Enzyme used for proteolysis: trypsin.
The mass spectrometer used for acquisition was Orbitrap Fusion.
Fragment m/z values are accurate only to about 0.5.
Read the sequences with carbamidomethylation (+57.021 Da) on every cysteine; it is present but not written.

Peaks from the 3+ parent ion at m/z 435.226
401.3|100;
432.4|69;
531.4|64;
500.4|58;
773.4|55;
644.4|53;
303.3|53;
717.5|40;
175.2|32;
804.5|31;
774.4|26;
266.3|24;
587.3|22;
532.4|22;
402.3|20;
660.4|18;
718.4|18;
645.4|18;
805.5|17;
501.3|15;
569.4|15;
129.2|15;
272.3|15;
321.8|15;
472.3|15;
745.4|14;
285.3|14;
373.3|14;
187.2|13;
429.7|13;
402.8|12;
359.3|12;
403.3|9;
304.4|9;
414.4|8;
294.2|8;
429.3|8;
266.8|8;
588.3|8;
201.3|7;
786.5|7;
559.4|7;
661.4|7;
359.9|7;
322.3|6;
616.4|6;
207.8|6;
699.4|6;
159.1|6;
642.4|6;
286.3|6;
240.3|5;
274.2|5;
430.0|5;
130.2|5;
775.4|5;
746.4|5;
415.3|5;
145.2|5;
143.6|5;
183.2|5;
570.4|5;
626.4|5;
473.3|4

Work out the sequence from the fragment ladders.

The neutral mass of the precursor (m/z 435.226, 3+) is 1302.656 Da.

From a start of water plus a proton (19.018), the y ions read from the C-terminal end:
y1 175.2: +156.2 = R
y2 303.3: +128.1 = K/Q
y3 432.4: +129.1 = E
y4 531.4: +99.0 = V
y5 660.4: +129.0 = E
y6 717.5: +57.1 = G
y7 804.5: +87.0 = S
Step from the last y ion to MH+: 499.2 = a gap of unknown composition

b ladder as read from the N-terminus, with a proton (1.007) as the base:
b2 272.3: +271.3 = a mass that would fit D + R
b3 401.3: +129.0 = E
b4 500.4: +99.1 = V
b5 587.3: +86.9 = S
b6 644.4: +57.1 = G
b7 773.4: +129.0 = E

That gives [271.3 Da]EVSGEVE(K/Q)R; these steps do not settle the rest.

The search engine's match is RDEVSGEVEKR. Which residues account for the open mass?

The gap of 271.3 is RD, calculated 271.128.
Calculated mass 1302.653 Da; observed 1302.656 Da.

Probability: 99%
Fragment assignments: 129.2 = a1; 175.2 = y1; 201.3 = b3++; 266.3 = y4++; 272.3 = b2; 285.3 = y2-H2O or b5-H2O++; 294.2 = b5++; 303.3 = y2; 321.8 = y5-H2O++; 359.3 = y6++; 373.3 = a3; 401.3 = b3; 402.3 = b3 isotope; 402.8 = y7++; 414.4 = y3-H2O; 429.7 = parent-H2O+++; 432.4 = y3; 472.3 = a4; 500.4 = b4; 531.4 = y4; 532.4 = y4 isotope; 569.4 = b5-H2O; 587.3 = b5; 588.3 = b5 isotope; 626.4 = b6-H2O; 642.4 = y5-H2O; 644.4 = b6; 645.4 = b6 isotope; 660.4 = y5; 661.4 = y5 isotope; 717.5 = y6; 718.4 = y6 isotope; 773.4 = b7; 774.4 = b7 isotope; 786.5 = y7-H2O; 804.5 = y7; 805.5 = y7 isotope